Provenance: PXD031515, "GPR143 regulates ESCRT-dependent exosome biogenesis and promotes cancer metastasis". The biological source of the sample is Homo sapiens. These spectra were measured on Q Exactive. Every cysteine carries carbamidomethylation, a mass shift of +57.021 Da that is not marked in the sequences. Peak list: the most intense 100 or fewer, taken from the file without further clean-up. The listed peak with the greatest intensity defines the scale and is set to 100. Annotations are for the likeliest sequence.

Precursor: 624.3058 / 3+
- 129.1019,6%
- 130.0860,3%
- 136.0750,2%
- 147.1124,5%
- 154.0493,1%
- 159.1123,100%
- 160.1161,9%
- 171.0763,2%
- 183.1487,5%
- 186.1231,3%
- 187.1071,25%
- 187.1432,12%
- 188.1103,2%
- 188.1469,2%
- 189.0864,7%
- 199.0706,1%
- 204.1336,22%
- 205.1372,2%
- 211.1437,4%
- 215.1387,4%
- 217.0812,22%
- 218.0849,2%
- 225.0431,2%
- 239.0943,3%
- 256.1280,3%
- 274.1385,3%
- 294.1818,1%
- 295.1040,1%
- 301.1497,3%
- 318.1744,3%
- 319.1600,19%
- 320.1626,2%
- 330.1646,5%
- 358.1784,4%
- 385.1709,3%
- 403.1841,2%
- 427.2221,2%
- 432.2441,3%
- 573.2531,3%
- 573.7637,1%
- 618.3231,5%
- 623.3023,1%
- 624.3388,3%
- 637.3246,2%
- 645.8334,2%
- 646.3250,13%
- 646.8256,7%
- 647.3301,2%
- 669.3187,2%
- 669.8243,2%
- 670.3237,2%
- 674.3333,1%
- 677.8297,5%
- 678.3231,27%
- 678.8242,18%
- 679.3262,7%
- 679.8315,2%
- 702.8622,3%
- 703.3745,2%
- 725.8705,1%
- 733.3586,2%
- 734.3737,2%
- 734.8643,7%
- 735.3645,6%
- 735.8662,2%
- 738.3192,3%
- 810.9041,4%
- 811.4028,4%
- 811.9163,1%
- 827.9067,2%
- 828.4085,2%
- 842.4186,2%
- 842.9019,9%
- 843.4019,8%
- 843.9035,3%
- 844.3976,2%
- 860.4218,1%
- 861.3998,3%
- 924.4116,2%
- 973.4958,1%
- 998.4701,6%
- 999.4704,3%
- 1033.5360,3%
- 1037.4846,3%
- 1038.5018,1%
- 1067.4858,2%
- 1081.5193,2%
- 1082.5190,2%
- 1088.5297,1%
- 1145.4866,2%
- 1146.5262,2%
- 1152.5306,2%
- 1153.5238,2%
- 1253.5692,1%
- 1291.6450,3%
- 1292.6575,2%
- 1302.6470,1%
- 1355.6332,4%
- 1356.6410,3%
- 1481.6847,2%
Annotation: nothing assigned
Peptide call: no peptide assigned
Precursor neutral mass: 1869.896 Da